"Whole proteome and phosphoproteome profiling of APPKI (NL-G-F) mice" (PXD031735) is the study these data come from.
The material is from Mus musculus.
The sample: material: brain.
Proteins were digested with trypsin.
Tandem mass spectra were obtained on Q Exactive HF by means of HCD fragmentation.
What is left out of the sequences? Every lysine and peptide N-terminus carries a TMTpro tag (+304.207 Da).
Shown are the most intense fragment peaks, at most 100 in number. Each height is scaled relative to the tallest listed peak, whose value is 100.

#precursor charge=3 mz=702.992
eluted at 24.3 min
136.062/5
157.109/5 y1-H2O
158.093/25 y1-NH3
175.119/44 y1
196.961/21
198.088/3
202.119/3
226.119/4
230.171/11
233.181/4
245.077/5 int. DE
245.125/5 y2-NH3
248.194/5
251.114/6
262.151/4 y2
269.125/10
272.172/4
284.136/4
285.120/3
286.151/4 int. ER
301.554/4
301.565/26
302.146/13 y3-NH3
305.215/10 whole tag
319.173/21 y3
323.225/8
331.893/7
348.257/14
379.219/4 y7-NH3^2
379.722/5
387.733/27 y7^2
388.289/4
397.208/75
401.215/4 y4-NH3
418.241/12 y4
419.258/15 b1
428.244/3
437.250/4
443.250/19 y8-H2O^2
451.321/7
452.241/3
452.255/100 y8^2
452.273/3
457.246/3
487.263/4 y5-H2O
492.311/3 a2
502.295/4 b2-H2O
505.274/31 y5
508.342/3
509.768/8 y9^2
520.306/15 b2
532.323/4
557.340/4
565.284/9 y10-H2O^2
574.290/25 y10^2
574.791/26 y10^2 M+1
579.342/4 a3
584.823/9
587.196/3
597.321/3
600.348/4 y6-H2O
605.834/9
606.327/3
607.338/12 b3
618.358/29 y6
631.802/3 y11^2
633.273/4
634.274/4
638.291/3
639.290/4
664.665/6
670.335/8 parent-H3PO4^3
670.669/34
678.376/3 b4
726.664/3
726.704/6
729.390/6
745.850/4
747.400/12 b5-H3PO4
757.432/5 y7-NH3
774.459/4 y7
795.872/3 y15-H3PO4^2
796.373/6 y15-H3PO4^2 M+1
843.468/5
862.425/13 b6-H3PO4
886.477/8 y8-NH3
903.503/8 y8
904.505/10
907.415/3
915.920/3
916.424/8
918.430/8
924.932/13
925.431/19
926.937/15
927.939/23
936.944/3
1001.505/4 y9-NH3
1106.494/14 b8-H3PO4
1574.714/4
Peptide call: NTSAS(+79.97)DEDERLSVGSR [99%]
Mods: phosphorylation on S5 | Formula: C74[13C]7H137N24[15N]2O37P | Calculated mass: 2105.9551 Da | Bonds covered: 15 of 15